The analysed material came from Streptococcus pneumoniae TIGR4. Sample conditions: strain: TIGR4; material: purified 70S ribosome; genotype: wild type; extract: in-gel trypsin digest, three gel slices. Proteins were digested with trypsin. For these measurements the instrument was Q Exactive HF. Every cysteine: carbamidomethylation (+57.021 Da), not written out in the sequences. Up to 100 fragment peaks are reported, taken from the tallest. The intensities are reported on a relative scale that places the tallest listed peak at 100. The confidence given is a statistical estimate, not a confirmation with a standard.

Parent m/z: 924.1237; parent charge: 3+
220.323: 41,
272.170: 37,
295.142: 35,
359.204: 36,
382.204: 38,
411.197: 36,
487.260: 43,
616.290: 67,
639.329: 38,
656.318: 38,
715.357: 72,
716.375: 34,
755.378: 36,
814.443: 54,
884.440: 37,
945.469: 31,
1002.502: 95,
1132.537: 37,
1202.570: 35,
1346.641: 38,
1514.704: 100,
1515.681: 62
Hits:
#1 EANIEVVEVTTAPAGSAEGMVVEQSPR, probability 0.90
Mods: none
Precursor mass error: +0.1 ppm
Bonds covered: 11 of 26
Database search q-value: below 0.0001
From protein: Serine/threonine-protein kinase StkP (stkP, Q97PA9)
Order not shown by the fragments: E1-V6, V7-E8, V9-A12, P13-A14, G15-S16, A17-E18, V21-E23, P26-R27
Peak labels: 272.170 = y2, 359.204 = y3, 487.260 = y4, 814.443 = y7, 945.469 = y8, 1002.502 = y9, 1202.570 = y11, 1346.641 = y13, 1514.704 = y15, 656.318 = b6, 884.440 = b8